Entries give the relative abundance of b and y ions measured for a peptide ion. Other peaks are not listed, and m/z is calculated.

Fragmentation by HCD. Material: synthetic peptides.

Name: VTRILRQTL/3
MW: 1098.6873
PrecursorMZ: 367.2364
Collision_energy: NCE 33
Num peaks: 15
132.102 112 y1
201.123 11 b2
233.150 52 y2
357.224 59 b3
370.250 171 b6++
434.280 111 b7++
450.293 84 y7++
470.309 37 b4
484.804 37 b8++
500.817 999 y8++
517.309 93 y4
583.393 24 b5
630.393 95 y5
739.494 12 b6
743.477 120 y6

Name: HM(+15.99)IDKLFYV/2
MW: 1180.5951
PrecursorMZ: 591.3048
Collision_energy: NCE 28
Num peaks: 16
118.086 81 y1
281.150 999 y2
285.102 438 b2
377.699 57 b6++
398.186 60 b3
428.218 70 y3
451.234 457 b7++
513.213 169 b4
532.765 563 b8++
641.308 226 b5
669.397 66 y5
754.392 332 b6
784.424 110 y6
897.508 300 y7
901.460 534 b7
1044.543 272 y8

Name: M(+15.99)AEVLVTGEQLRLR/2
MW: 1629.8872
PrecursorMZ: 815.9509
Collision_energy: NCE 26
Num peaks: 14
175.119 743 y1
219.080 183 b2
288.203 115 y2
348.122 403 b3
447.191 445 b4
560.275 200 b5
642.393 999 y11++
659.343 213 b6
685.447 425 y5
871.511 188 y7
972.559 232 y8
1071.627 120 y9
1184.711 145 y10
1456.783 206 b13

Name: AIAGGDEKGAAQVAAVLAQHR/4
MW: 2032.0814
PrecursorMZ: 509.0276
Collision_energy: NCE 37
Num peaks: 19
175.119 365 y1
185.128 553 b2
256.140 31 y4++
256.166 41 b3
312.178 124 y2
312.682 178 y5++
313.187 71 b4
362.217 66 y6++
397.735 42 y7++
433.254 71 y8++
440.236 276 y3
511.274 945 y4
535.267 45 b12++
624.358 999 y5
710.413 29 y14++
723.426 542 y6
794.463 708 y7
865.500 583 y8
964.569 112 y9

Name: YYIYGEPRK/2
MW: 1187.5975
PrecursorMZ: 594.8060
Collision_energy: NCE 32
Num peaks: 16
147.113 9 y1
293.669 3 y5++
303.214 3 y2
327.134 799 b2
375.201 87 y6++
400.267 366 y3
431.743 123 y7++
440.218 102 b3
513.274 53 y8++
529.309 32 y4
586.331 501 y5
603.281 18 b4
749.394 999 y6
862.478 718 y7
1025.542 90 y8
1042.499 4 b8

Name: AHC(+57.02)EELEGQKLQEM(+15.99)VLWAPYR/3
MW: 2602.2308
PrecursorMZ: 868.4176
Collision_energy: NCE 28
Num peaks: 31
175.119 84 y1
209.103 999 b2
369.134 200 b3
435.235 359 y3
498.177 84 b4
506.272 372 y4
627.219 164 b5
648.306 101 b11++
692.352 427 y5
712.335 118 b12++
740.303 156 b6
775.413 77 y12++
776.857 84 b13++
805.436 304 y6
850.374 87 b14++
867.953 178 y14++
899.909 102 b15++
904.504 154 y7
926.367 40 b8
932.475 121 y15++
956.451 76 b16++
989.017 115 y16++
1049.490 39 b17++
1051.539 95 y8
1053.538 132 y17++
1118.059 148 y18++
1180.582 118 y9
1198.075 473 y19++
1308.641 133 y10
1421.725 81 y11
1423.663 34 b12

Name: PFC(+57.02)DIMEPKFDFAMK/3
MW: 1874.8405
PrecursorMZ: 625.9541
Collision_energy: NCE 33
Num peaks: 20
147.113 863 y1
245.128 554 b2
278.153 355 y2
405.159 248 b3
492.255 458 y8++
496.259 431 y4
520.186 856 b4
622.296 133 y10++
633.270 435 b5
678.838 155 y11++
736.352 166 y12++
758.354 534 y6
764.311 122 b6
816.367 442 y13++
886.449 199 y7
889.901 370 y14++
893.353 161 b7
983.502 999 y8
1112.544 214 y9
1243.585 335 y10

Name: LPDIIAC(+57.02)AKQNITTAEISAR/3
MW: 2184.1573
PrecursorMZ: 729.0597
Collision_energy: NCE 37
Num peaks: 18
175.119 309 y1
211.144 160 b2
326.171 999 b3
333.188 125 y3
439.255 239 b4
446.272 250 y4
575.315 167 y5
623.376 57 b6
646.352 276 y6
666.367 72 y12++
747.400 361 y7
781.901 91 y14++
848.447 936 y8
961.531 197 y9
982.539 81 b9
1075.574 354 y10
1203.633 400 y11
1331.728 94 y12

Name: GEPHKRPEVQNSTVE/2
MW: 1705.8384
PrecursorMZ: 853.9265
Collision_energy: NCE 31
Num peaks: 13
247.129 240 y2
421.183 179 b4
549.278 116 b5
636.826 235 b11++
680.342 249 b12++
705.379 265 b6
730.866 734 b13++
760.894 999 y13++
780.400 966 b14++
931.474 100 b8
1030.543 109 b9
1158.575 260 y10
1158.601 260 b10

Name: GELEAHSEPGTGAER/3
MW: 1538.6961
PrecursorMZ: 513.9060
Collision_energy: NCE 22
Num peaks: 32
175.119 9 y1
187.071 318 b2
188.103 2 y3++
216.614 8 y4++
267.138 40 y5++
300.155 71 b3
304.162 8 y2
344.175 570 y7++
362.667 3 b7++
375.199 24 y3
427.188 106 b8++
429.198 26 b4
432.220 183 y4
452.212 39 y9++
475.714 36 b9++
504.225 49 b10++
520.741 40 y10++
533.268 76 y5
554.749 83 b11++
556.260 132 y11++
583.260 11 b12++
590.289 99 y6
618.778 3 b13++
620.781 314 y12++
637.294 17 b6
677.323 999 y13++
687.342 216 y7
724.326 11 b7
816.385 9 y8
853.369 257 b8
903.417 17 y9
1007.443 20 b10